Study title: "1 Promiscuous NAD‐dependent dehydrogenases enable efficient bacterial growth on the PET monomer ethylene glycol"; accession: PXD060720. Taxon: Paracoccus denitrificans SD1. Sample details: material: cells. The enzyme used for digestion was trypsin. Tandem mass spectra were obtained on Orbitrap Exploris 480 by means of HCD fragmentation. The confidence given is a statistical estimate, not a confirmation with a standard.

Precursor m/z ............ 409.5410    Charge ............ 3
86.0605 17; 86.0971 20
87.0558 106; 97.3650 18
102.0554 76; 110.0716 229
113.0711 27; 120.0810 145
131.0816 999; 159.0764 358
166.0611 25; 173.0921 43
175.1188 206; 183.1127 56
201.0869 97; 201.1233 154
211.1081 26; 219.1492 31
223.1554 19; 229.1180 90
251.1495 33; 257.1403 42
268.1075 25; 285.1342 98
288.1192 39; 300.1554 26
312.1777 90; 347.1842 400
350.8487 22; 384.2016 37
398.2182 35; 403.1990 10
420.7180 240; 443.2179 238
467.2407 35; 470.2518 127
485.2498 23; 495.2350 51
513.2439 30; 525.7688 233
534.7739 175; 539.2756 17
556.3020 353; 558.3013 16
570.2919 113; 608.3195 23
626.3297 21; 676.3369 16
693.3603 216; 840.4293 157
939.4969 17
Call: SAEVFHLMHR (99%)
Molecular formula: C54H83N17O14S | Calculated monoisotopic mass: 1225.6026 Da | Error: -1.2 ppm | Matched intensity: 91% | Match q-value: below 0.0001 | Protein's organism: Paracoccus denitrificans | Stretches of unproven order: none
Explained peaks: 175.1188 [y1 +R]; 312.1777 [y2 +H]; 443.2179 [y3 +M]; 556.3020 [y4 +L]; 693.3603 [y5 +H]; 347.1842 [y5++]; 840.4293 [y6 +F]; 420.7180 [y6++]; 939.4969 [y7 +V]; 470.2518 [y7++]; 534.7739 [y8++ +E]; 570.2919 [y9++ +A]; 159.0764 [b2 +SA]; 288.1192 [b3 +E]; 539.2756 [y4-NH3]; 676.3369 [y5-NH3]; 525.7688 [y8-H2O++]; 131.0816 [a2]; 173.0921 [AE-CO internal]; 201.0869 [AE internal]; 201.1233 [EV-CO internal]; 211.1081 [EV-H2O internal]; 223.1554 [HL-CO internal]; 229.1180 [EV internal]; 251.1495 [HL internal]; 257.1403 [FH-CO internal]; 285.1342 [FH internal]; 300.1554 [AEV internal]; 384.2016 [VFH internal]; 398.2182 [FHL internal]; 513.2439 [EVFH internal]; 86.0971 [imm(L/I)]; 102.0554 [imm(E)]; 110.0716 [imm(H)]; 120.0810 [imm(F)]